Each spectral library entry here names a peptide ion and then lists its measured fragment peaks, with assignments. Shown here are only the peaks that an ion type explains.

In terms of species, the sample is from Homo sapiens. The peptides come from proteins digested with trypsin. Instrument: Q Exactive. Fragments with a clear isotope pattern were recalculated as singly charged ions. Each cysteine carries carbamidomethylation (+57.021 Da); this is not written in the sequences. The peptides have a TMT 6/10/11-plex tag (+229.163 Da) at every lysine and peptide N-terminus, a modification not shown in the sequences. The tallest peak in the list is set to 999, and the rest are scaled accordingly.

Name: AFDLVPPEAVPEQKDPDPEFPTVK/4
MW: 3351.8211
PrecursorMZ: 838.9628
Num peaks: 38
120.0811 11 imm F
171.1129 15 AV internal
181.0974 25 PT-H2O internal
195.1131 61 PP internal
199.1079 61 PT internal
227.1028 110 PE internal
230.1703 137 whole tag
273.2124 15 a1
298.1399 100 PEA internal
301.2079 33 b1
324.1555 173 PPE internal
355.1607 17 PEQ internal
374.1710 40 PEF internal
376.2760 185 y1
395.1932 334 PPEA internal
448.2761 31 b2
473.2921 18 KD internal
475.3446 110 y2
494.2612 137 PPEAV internal
563.3031 707 b3
576.3922 98 y3
601.3503 26 QKD internal
648.3929 38 a4
655.4342 15 y4-H2O
673.4453 532 y4
676.3872 769 b4
685.3715 21 KDPD internal
712.4224 42 PEQK internal
747.4604 128 a5
775.4557 999 b5
820.5145 126 y5
827.4464 361 PEQKD internal
1046.6096 331 y7
1169.6350 14 b9
1258.6936 93 y9
1859.0236 12 y12
2085.1309 373 y14
2578.3867 31 y19
Certainty: very high

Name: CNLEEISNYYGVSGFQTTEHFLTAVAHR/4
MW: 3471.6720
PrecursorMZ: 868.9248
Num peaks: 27
110.0714 43 imm H
120.0807 101 imm F
136.0756 307 imm Y
175.1189 58 y1
202.0822 59 SN internal
230.1692 24 whole tag
276.1326 25 FQ internal
383.2141 154 y3
504.2443 64 b2
526.2889 32 y9 2+
553.3217 72 y5
589.3313 56 a3
617.3267 366 b3
654.3659 44 y6
746.3692 386 b4
767.4503 183 y7
875.4135 999 b5
914.5221 161 y8
988.4979 150 b6
1051.5806 293 y9
1057.5217 40 b7-H2O
1061.0157 38 y19 2+
1189.5637 120 b8
1281.6595 113 y11
1382.7255 48 y12
1801.9010 204 y16
1957.9871 128 y18
Certainty: very high

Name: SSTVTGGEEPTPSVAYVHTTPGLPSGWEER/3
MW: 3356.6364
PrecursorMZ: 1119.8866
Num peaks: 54
110.0712 166 imm H
136.0751 35 imm Y
167.0808 51 PS-H2O internal
171.1121 47 VA internal
175.1183 82 y1
185.0913 30 PS internal
199.1068 67 PT internal
221.1023 45 HT-H2O internal
230.1690 67 whole tag
237.1333 39 VH internal
239.1126 46 HT internal
266.1489 87 PSV-H2O internal
284.1595 73 PSV internal
304.1597 77 y2
317.2004 37 b1
355.1956 108 PSVA internal
383.1906 18 PTPS internal
400.1951 38 YVH internal
404.2329 26 b2
477.2841 14 a3
505.2798 124 b3
518.2592 47 PSVAY internal
576.3528 32 a4
604.3480 280 b4
617.3253 18 PSVAYV internal
705.3947 158 b5
762.4153 134 b6
819.4374 138 b7
843.3571 89 y7-NH3
860.3860 304 y7
920.4833 82 a8
948.4802 368 b8
1030.4908 52 y9
1049.5291 115 a9
1056.5200 17 b19-H2O 2+
1077.5225 881 b9
1109.5269 54 y10-H2O
1127.5435 999 y10
1174.5762 26 b10
1210.5811 29 y11-H2O
1228.5920 382 y11
1247.6243 40 a11
1257.6143 77 b11-H2O
1275.6226 419 b11
1311.6217 52 y12-H2O
1329.6395 457 y12
1448.6858 91 y13-H2O
1466.6953 409 y13
1565.7654 111 y14
1629.8123 82 b15
1728.8326 66 y15
1792.8748 52 b16
1799.8636 79 y16
1891.9475 70 b17
Certainty: very high

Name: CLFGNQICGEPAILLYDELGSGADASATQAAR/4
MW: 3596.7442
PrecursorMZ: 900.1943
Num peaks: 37
120.0809 167 imm F
133.0429 33 imm C(cam)
136.0758 76 imm Y
141.1021 58 PA-CO internal
169.0973 227 PA internal
172.0717 41 GN internal
175.1188 90 y1
218.0591 50 CG internal
230.1702 52 whole tag
246.1560 49 y2
282.1811 363 PAI internal
317.1929 34 y3
347.1009 184 CGE internal
390.2008 170 b1
395.2655 209 PAIL internal
445.2530 34 y4
475.2898 57 a2
503.2848 562 b2
546.3001 135 y5
617.3370 54 y6
650.3530 503 b3
704.3676 199 y7
707.3791 205 b4
775.4058 557 y8
821.4175 242 b5
890.4313 267 y9
921.4810 109 a6
949.4761 999 b6
961.4726 92 y10
1018.4909 284 y11
1062.5602 408 b7
1105.5242 165 y12
1144.5426 31 y13-H2O
1162.5446 611 y13
1275.6256 80 y14
1408.6512 297 b10
1682.7614 142 y17
Certainty: very high